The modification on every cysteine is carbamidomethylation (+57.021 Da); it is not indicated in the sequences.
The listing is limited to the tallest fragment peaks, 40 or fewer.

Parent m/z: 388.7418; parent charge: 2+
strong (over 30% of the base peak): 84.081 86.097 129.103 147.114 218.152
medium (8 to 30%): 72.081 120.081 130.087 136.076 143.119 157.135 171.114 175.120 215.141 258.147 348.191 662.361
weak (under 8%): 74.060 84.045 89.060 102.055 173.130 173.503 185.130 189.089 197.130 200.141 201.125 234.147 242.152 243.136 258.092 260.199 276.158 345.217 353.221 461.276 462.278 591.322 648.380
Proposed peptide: KGSMLLK (95%)
PTMs: none; Formula: C34H65N9O9S; Theoretical neutral mass: 775.4626 Da; Matched intensity: 54%; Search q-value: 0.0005
Ion assignments: 147.114 (y1); 260.199 (y2); 648.380 (y6); 129.103 (y1-H2O); 130.087 (y1-NH3); 84.081 (imm(K-NH3)); 86.097 (imm(L/I))

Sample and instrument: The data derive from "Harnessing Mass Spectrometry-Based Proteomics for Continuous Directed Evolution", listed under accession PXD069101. Material from Saccharomyces cerevisiae was analysed. Yeast OrthoRep populations carrying the Arabidopsis methionine synthases AtMS1 or AtMS2 were continuously evolved under rising selenomethionine in methionine-free medium. Label-free untargeted proteomics compared evolved with unevolved (starter) populations of each enzyme to assess target enzyme abundance and host methionine metabolic adaptation. Digestion enzyme: trypsin. Fragmented using HCD.